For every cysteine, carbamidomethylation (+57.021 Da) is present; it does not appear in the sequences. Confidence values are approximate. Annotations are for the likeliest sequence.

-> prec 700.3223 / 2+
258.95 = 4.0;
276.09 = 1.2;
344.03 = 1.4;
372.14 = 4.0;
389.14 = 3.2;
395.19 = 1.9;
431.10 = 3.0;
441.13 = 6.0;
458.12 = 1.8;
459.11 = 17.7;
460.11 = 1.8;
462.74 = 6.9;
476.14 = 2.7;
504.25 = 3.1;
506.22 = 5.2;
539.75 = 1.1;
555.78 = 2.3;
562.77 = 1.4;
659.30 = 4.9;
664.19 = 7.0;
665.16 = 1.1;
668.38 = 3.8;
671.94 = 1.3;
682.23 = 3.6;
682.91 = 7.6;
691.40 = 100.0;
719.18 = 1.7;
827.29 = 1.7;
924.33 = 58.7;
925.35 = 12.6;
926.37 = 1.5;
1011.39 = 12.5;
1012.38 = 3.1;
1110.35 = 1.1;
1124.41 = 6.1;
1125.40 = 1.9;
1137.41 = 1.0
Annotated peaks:
- 504.25: y4+
- 664.19: y5+ +C
- 924.33: y7+ +PY
- 462.74: y7++
- 1011.39: y8+ +S
- 506.22: y8++
- 1124.41: y9+ +L
- 476.14: b4+
- 258.95: b2-NH3+
- 458.12: b4-H2O+
- 459.11: b4-NH3+
- 691.40: prec-H2O++
- 460.11: b4-NH3+ 13C
- 665.16: y5+ 13C
- 925.35: y7+ 13C
- 1012.38: y8+ 13C
- 1125.40: y9+ 13C
First choice: QM(ox)LSPYCDTLR
Estimated probability: 0.99
Other possibilities: none in contention
Modifications: oxidation on M2 | Precursor mass error: +2.1 ppm | Share of listed intensity explained: 82% | Backbone bonds with an ion: 5 of 10 | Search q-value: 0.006 | Neutral mass: 1398.630 Da

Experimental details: Experimental condition: run type: standard; material: synthetic tryptic peptide pool. Spectra were recorded on Orbitrap Fusion ETD using CID fragmentation. Fragments were measured at unit resolution, so match them within 0.5 m/z. Sample: chemically synthesised peptides.